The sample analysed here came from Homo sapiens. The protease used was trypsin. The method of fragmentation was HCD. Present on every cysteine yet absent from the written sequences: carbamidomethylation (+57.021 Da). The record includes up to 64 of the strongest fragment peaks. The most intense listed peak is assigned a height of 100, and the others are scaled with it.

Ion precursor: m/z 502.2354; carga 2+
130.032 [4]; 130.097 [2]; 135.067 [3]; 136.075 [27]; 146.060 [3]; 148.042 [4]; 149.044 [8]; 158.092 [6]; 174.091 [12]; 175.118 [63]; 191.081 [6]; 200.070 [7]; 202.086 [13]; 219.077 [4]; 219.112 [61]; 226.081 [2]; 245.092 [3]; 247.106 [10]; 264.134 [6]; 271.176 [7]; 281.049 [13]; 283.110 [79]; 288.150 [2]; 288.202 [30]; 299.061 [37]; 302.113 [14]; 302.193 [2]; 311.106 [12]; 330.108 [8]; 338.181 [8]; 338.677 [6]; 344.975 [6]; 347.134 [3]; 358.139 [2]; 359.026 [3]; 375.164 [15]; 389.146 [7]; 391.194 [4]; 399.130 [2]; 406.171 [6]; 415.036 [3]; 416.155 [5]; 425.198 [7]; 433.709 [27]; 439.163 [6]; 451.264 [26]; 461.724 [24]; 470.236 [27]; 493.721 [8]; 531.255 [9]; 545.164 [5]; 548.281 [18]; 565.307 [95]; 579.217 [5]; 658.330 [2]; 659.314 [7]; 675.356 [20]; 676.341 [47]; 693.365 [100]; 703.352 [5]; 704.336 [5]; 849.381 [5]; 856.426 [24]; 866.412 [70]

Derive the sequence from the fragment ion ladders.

For the precursor at m/z 502.2354 in charge state 2+, the neutral mass is 1002.456 Da.

y ions in order from the C-terminus, measured from water plus a proton (19.018):
y1 175.118: +156.100 = R
y2 288.202: +113.084 = L/I
y3 451.264: +163.062 = Y
y4 565.307: +114.043 = N
y5 693.365: +128.058 = Q
y6 856.426: +163.061 = Y
Going from the last y ion to the whole peptide (MH+): 147.04 = M(+15.99)

b ladder, starting at 1.007 for a proton, read from the N-terminus:
b2 311.106: +310.099 = a gap that could be M(+15.99) + Y
b3 439.163: +128.057 = Q

We match the spectrum to M[+15.9949]YQNYLR, calculated mass 1002.459 Da. These steps cannot tell L from I.

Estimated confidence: 99%
Peak labels: 693.365 = y5, 565.307 = y4, 283.110 = a2, 175.118 = y1, 676.341 = y5-NH3, 288.202 = y2, 470.236 = p-CH4SO++, 136.075 = Y immonium, 451.264 = y3, 856.426 = y6, 548.281 = y4-NH3, 375.164 = b3-CH4SO, 311.106 = b2, 247.106 = b2-CH4SO, 493.721 = p-NH3++, 271.176 = y2-NH3, 158.092 = y1-NH3, 439.163 = b3, 338.677 = y5-NH3++, 406.171 = internal YQN, 391.194 = internal NYL